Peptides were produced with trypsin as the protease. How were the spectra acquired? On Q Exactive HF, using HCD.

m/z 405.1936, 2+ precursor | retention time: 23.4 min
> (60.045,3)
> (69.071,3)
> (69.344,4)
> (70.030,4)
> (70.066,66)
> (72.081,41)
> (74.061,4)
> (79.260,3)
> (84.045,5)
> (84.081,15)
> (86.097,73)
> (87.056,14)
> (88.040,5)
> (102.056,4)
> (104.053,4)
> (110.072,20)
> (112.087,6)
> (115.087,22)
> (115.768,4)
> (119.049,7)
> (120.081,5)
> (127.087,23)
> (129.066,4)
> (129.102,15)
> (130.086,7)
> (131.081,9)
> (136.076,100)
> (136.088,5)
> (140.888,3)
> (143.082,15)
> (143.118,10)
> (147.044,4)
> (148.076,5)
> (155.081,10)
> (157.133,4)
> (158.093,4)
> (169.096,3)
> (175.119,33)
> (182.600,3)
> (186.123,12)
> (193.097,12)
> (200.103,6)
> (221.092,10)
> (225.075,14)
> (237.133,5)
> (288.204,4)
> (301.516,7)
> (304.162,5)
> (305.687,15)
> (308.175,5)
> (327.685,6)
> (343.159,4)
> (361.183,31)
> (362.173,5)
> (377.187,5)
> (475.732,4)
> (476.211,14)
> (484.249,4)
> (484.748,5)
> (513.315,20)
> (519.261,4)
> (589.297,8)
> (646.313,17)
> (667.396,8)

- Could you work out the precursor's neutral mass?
  First m/z − 1.00728, then × 2: 808.373 Da.

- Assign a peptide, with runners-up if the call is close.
  YGLDGER
Certainty: 0.99

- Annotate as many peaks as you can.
  84.05 (imm. E-H2O) | 86.10 (imm. L/I) | 88.04 (imm. D) | 102.06 (imm. E) | 112.09 (imm. R-NH3) | 136.08 (imm. Y) | 158.09 (y1-NH3) | 175.12 (y1) | 193.10 (a2) | 221.09 (b2) | 304.16 (y2) | 343.16 (internal GLDG) | 361.18 (y3) | 476.21 (y4) | 589.30 (y5) | 646.31 (y6)

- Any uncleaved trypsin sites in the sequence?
  There are none.

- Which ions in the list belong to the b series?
  b2.

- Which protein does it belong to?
  Aspartate carbamoyltransferase (pyrB, A0ABY6I272), residues 251 to 257.